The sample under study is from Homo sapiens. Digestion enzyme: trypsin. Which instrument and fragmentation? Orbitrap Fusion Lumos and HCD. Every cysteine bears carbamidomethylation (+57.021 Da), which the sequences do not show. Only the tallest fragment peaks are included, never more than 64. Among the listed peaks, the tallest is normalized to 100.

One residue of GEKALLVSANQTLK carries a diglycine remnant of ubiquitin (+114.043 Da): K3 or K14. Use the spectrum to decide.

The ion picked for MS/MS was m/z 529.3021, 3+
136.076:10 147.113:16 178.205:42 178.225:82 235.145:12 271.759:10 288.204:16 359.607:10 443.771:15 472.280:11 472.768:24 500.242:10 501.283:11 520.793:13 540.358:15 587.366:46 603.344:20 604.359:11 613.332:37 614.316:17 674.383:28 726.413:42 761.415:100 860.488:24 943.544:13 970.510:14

The assignment to K3 agrees with b5 at 613.332, b6 at 726.413 and y7 at 761.415, while the assignment to K14 does not. The modification is placed on K3, which gives GEK(gg)ALLVSANQTLK.

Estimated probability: 0.99
What each peak is: 147.113 y1, 472.280 y4-NH3, 500.242 b4, 603.344 y5, 613.332 b5, 674.383 y6, 726.413 b6, 761.415 y7, 860.488 y8